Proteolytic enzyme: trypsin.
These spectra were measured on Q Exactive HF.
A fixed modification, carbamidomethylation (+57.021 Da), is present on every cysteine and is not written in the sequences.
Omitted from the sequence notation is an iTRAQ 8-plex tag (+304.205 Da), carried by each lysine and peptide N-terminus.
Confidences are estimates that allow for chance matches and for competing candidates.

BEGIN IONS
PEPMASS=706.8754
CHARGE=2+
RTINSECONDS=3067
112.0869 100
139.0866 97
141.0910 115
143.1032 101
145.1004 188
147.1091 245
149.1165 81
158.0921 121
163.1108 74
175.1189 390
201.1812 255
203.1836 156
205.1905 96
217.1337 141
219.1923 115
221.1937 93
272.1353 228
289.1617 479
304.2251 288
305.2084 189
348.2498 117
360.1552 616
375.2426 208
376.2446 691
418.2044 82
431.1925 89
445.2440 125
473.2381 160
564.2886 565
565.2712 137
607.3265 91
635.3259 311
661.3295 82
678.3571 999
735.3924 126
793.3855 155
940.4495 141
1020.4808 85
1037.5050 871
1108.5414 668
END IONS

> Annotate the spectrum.
112.0869 R-NH3 immonium, 158.0921 y1-NH3, 175.1189 y1, 272.1353 y2-NH3, 289.1617 y2, 360.1552 int. PFD, 418.2044 y3, 473.2381 int. PFDL, 565.2712 y4, 661.3295 y5-NH3, 678.3571 y5, 735.3924 b4, 793.3855 y6, 940.4495 y7, 1020.4808 y8-NH3, 1037.5050 y8

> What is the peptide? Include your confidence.
APFDLFENR
Assignment confidence: 99%

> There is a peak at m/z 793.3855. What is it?
Assignment for m/z 793.3855: y6, i.e. the last 6 residues (DLFENR), charge 1+.

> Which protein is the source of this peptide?
Histidine kinase/HSP90-like ATPase domain-containing protein (A0A8C2PHA7), residues 450 to 458 (not unique: other genes encoding it, 5).

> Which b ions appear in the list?
b4.